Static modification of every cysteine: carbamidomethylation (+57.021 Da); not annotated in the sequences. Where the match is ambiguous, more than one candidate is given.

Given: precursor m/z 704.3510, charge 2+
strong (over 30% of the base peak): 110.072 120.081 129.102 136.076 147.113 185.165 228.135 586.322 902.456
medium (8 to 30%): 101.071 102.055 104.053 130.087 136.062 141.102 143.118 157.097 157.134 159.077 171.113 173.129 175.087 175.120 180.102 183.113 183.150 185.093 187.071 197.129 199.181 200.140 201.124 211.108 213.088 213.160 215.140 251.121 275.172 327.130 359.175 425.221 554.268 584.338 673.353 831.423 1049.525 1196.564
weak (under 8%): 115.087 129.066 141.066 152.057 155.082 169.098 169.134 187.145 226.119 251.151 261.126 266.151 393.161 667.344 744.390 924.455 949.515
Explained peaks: 228.135 (b2); 120.081 (immonium F); 147.113 (y1); 129.102 (y1-H2O); 902.456 (y9); 586.322 (y5); 831.423 (y8); 130.087 (y1-NH3); 673.353 (y6); 327.130 (internal-PDN); 359.175 (b3); 211.108 (b2-NH3); 104.053 (immonium M); 200.140 (a2); 1049.525 (y10); 744.390 (y7); 393.161 (internal-NMF)
Proposed peptide: LNMFASASPDNIK
How sure: almost certain
Modifications: none
Theoretical neutral mass: 1406.6864 Da
Precursor error: +0.7 ppm
Matched intensity: 43%
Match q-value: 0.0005
Protein: Pleiotropic regulator 1 (plrg-1, G5EEL2)
Location: 364-376
Species: Caenorhabditis elegans
Precursor neutral mass: 1406.687 Da
Order not fixed by the main ion series: L1-N2, P9-I12

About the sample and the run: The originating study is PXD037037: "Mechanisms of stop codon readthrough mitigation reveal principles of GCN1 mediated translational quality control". Species listed for the study: Caenorhabditis elegans and Homo sapiens. Proteolysis: trypsin. Acquisition: HCD on Q Exactive HF.